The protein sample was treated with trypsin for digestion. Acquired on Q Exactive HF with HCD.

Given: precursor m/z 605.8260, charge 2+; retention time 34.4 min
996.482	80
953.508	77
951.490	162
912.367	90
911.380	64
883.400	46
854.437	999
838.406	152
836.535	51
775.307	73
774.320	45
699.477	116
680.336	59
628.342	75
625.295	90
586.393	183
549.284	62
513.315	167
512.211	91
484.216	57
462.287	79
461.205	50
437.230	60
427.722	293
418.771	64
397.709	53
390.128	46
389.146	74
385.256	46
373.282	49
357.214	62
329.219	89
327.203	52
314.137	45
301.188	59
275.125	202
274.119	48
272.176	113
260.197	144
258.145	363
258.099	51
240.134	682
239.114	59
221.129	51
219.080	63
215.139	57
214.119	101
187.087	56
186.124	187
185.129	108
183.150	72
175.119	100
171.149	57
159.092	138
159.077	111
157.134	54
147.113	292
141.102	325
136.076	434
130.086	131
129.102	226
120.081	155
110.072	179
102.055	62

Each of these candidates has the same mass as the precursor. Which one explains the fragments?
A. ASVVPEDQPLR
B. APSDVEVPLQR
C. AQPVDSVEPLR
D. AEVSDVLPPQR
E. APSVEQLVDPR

The answer is A, ASVVPEDQPLR. b and y ions that find a matching peak: 10 for A, 2 for B, 2 for C, 1 for D and 2 for E.

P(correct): 99%
Fragment matches: 175.119: y1, 385.256: y3, 513.315: y4, 628.342: y5, 854.437: y7, 427.722: y7^2+, 953.508: y8, 159.077: b2, 258.145: b3, 357.214: b4, 240.134: b3-H2O, 329.219: a4, 102.055: imm(E)